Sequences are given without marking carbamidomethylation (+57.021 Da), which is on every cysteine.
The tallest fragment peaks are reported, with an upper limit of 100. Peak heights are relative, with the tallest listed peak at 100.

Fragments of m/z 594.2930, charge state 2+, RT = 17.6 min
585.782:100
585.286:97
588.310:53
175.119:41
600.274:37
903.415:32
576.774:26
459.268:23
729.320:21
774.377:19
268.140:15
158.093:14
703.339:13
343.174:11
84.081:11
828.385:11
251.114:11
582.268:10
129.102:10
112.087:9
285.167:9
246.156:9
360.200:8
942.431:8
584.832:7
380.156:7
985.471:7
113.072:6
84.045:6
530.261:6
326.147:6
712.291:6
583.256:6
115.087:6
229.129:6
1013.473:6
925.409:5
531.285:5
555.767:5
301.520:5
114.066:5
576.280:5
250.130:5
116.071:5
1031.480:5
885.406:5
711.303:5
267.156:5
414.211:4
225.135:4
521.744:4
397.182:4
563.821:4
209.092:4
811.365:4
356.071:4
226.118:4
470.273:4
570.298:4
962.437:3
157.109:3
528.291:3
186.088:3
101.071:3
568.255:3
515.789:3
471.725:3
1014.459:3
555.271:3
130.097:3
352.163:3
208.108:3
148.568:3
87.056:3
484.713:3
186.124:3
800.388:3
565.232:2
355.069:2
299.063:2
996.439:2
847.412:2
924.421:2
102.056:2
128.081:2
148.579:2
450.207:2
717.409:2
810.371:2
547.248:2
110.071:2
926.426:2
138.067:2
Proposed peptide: QREADEVNAR
Estimated confidence: almost certain, 99%
Alternative assignments: none close
Modifications: none; Theoretical neutral mass: 1186.5691 Da; Cleavage: one end was not made by the enzyme; Residues whose order the peaks leave open: none
Marked peaks: 585.782 is parent-NH3^2 | 585.286 is parent-H2O^2 | 588.310 is y5 | 175.119 is y1 | 600.274 is b5 | 903.415 is y8 | 459.268 is y4 | 729.320 is b6 | 774.377 is y7 | 268.140 is b2-NH3 | 158.093 is y1-NH3 | 703.339 is y6 | 343.174 is y3-NH3 | 828.385 is b7 | 582.268 is b5-H2O | 112.087 is R-NH3 immonium | 285.167 is b2 | 246.156 is y2 | 360.200 is y3 | 942.431 is b8 | 985.471 is a9 | 84.045 is E-H2O immonium | 530.261 is y9^2 | 712.291 is b6-NH3 | 583.256 is b5-NH3 | 229.129 is y2-NH3 | 1013.473 is b9 | 925.409 is b8-NH3 | 885.406 is y8-H2O | 711.303 is b6-H2O | 267.156 is b2-H2O | 414.211 is b3 | 521.744 is y9-NH3^2 | 397.182 is b3-NH3 | 811.365 is b7-NH3 | 570.298 is y5-H2O | 157.109 is y1-H2O | 186.088 is internal NA | 101.071 is a1 | 471.725 is b8^2 | 87.056 is N immonium | 800.388 is a7 | 996.439 is b9-NH3 | 924.421 is b8-H2O | 102.056 is E immonium | 810.371 is b7-H2O

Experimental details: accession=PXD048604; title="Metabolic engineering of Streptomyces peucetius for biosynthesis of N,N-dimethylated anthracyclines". In terms of species, the sample is from Streptomyces peucetius subsp. caesius. Digest: trypsin. How were the spectra acquired? On Q Exactive HF, using HCD.